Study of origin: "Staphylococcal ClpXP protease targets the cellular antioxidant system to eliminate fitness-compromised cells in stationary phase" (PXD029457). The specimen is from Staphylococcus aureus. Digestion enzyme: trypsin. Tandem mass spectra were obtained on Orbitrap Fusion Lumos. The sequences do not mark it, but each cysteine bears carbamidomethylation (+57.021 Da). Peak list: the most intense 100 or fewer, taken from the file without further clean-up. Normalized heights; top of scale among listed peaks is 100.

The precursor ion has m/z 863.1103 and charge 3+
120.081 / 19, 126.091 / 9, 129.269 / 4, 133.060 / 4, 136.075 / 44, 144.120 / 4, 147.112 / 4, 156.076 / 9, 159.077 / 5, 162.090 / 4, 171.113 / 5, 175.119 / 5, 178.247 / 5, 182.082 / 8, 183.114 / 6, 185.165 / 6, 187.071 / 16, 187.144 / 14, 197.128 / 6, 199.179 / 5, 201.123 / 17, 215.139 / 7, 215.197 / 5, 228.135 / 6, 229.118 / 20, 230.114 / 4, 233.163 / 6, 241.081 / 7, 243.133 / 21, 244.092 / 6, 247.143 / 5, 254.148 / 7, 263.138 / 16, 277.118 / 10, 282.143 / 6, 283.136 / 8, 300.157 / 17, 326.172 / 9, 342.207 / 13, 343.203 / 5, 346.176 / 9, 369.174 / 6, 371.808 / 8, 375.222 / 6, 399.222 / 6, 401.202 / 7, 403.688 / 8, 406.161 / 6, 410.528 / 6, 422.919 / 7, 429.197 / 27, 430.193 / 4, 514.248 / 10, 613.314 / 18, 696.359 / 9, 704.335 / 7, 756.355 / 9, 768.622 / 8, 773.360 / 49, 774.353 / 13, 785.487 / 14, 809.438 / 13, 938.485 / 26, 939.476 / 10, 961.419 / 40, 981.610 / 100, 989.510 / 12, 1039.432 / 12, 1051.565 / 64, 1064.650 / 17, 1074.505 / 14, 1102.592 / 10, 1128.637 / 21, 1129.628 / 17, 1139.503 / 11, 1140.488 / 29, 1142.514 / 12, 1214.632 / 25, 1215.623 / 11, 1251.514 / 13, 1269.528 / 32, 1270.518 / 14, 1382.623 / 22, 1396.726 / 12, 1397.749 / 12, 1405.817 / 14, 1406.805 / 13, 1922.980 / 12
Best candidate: VPTTDVPLDLYLSVLGMPGQTAYH - very strong
Chemical formula: C118H183N27O36S | Calculated monoisotopic mass: 2586.3040 Da | Error: +2.0 ppm | Share of listed intensity explained: 30% | Backbone bonds with an ion: 12 of 23 | Specificity: one end was not made by the enzyme
Peaks accounted for:
156.076: y1
773.360: y7
961.419: y9
1074.505: y10
939.476: y17^2
197.128: b2
399.222: b4
514.248: b5
613.314: b6
938.485: b9
1051.565: b10
1214.632: b11
1396.726: b13-H2O
282.143: int(PTT-H2O)
300.157: int(PTT)
326.172: int(PLD)
136.075: Imm-Y